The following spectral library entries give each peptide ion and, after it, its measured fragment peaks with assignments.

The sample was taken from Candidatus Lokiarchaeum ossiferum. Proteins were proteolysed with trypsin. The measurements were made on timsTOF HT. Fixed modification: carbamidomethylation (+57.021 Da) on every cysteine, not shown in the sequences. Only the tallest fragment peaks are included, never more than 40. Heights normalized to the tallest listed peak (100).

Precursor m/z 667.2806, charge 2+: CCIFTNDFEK
900.4156/100% = y7
1013.4888/59% = y8
753.3455/47% = y6
944.5074/34%
1014.5076/30%
406.1552/25% = a3
496.9060/22%
538.2518/20% = y4
1173.5189/20% = y9
597.2672/20%
640.5883/19%
343.1394/19%
688.3627/18%
749.3569/18%
321.0733/15%
478.1956/15% = int(FTND)
456.1579/14%
654.2940/14%
964.4810/14%
420.7533/14%
468.2850/14%
1015.4975/14%
275.0663/13%
735.3817/13%
1149.4636/13%
687.3295/13%
276.1580/12% = y2
559.2897/12%
658.2870/12%
748.4155/12%
975.4778/12%
321.0671/11% = b2
585.8184/11%
521.2353/11%
658.2719/11% = precursor-H2O 2+
599.2437/11%
618.7425/11%
423.2174/11% = y3
753.3621/11%
1106.5168/10%
Chance of being right: 99%

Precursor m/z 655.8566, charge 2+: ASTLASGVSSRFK
938.5046/100% = y9
867.4618/52% = y8
780.4355/51% = y7
624.3465/32% = y5
867.4843/29%
526.2969/26% = y10 2+
723.4163/23% = y6
646.8547/22% = precursor-H2O 2+
1051.5929/15% = y10
327.2068/13%
939.5317/11%
567.8204/11% = y11-H2O 2+
302.1612/10%
243.1122/9%
1051.5725/8%
470.2593/8% = y9 2+ iso1
469.7579/8% = y9 2+
576.8138/7% = y11 2+
625.8295/7%
740.3916/7%
659.3787/7%
408.2221/7%
567.3117/7%
224.0997/6%
426.2347/6% = b5-H2O
461.2224/6%
625.3589/6%
495.7751/6%
430.2196/6%
648.3702/6%
902.4955/6%
439.7460/6%
355.1939/6% = b4-H2O
637.8604/6%
439.1831/6%
260.1237/6% = b3
620.8505/6%
373.2102/6% = b4
531.2933/5%
577.3341/5%
Chance of being right: 99%